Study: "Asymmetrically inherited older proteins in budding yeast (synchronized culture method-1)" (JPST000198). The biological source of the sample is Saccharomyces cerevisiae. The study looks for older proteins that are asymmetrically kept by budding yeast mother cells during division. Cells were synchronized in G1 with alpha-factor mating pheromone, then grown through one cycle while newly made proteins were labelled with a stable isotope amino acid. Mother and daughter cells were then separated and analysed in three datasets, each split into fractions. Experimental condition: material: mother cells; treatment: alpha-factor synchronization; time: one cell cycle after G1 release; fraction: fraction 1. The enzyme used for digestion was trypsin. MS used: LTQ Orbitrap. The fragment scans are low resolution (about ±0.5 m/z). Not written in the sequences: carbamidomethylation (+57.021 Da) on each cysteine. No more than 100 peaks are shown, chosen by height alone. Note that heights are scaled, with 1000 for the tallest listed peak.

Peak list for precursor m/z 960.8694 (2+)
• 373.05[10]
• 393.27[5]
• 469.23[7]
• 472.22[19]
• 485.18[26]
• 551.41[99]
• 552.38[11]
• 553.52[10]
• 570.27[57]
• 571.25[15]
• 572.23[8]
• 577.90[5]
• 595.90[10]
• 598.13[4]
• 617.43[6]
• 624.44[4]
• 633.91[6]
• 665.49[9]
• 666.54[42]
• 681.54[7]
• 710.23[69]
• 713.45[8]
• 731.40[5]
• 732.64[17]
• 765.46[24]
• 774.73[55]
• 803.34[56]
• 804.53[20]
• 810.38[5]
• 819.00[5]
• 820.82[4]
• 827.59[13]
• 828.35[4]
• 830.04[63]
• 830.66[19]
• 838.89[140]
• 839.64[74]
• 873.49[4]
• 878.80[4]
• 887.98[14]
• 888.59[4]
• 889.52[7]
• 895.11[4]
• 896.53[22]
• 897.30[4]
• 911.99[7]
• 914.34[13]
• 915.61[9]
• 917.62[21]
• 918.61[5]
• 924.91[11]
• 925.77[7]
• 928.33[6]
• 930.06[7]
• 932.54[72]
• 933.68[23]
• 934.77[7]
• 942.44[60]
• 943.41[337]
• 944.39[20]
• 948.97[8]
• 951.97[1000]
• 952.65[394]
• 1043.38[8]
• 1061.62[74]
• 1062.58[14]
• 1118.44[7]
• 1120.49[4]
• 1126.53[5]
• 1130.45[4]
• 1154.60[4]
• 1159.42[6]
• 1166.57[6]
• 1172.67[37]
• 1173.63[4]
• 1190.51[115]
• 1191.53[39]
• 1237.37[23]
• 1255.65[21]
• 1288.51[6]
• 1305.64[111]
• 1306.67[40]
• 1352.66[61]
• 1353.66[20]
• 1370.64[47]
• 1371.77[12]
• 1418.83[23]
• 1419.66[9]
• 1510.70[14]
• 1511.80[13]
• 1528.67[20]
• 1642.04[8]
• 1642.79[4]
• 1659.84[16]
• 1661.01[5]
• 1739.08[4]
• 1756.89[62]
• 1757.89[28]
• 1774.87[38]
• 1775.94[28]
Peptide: EDEELDEEEHDSAMDK
Certainty: very high
Modified residues: none; Formula: C75H113N19O38S; Share of listed intensity explained: 62%; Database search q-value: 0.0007; Stretches of unproven order: S12-A13, M14-K16
What each peak is: 951.97 is prec-H2O++ | 838.89 is y14++ | 1190.51 is y10 | 1305.64 is y11 | 551.41 is y5 | 1061.62 is y9 | 932.54 is y8 | 710.23 is y12++ | 830.04 is y14-H2O++ | 1756.89 is b15-H2O | 1352.66 is b11-H2O | 803.34 is y7 | 774.73 is y13++ | 1370.64 is b11 | 666.54 is y6 | 1306.67 is y11 isotope | 1191.53 is y10 isotope | 1172.67 is y10-H2O | 1757.89 is b15-H2O isotope | 485.18 is b4-H2O | 1418.83 is y12 | 933.68 is y8 isotope | 896.53 is y15++ | 1255.65 is b10 | 1528.67 is b13 | 804.53 is y7 isotope | 1353.66 is b11-H2O isotope | 1062.58 is y9 isotope | 1371.77 is b11 isotope | 552.38 is y5 isotope | 1419.66 is y12 isotope | 1173.63 is y10-H2O isotope